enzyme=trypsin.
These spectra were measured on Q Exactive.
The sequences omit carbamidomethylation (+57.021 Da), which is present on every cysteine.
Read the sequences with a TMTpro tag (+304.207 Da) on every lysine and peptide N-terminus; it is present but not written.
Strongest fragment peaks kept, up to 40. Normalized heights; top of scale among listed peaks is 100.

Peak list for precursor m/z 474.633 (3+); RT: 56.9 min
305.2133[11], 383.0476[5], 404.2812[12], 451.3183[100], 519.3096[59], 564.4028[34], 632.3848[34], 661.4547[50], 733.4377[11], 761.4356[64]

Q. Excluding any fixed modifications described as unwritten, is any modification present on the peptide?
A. Modifications to report: none.

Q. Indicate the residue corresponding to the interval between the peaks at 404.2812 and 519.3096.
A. Difference 115.0284, in line with aspartate (D) (residue mass 115.0269).

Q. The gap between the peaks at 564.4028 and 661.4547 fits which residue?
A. The observed gap, 97.0519, agrees with the residue mass of proline (P), 97.0528.

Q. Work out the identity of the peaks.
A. whole tag = 305.2133; b1 = 404.2812; y1 = 451.3183; b2 = 519.3096; y2 = 564.4028; y3 = 661.4547; a4 = 733.4377; b4 = 761.4356

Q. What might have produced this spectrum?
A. VDLEPLK, 99%

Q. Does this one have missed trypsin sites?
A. None present.

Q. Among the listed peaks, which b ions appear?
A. b1, b2 and b4.

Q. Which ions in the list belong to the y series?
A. y1, y2 and y3.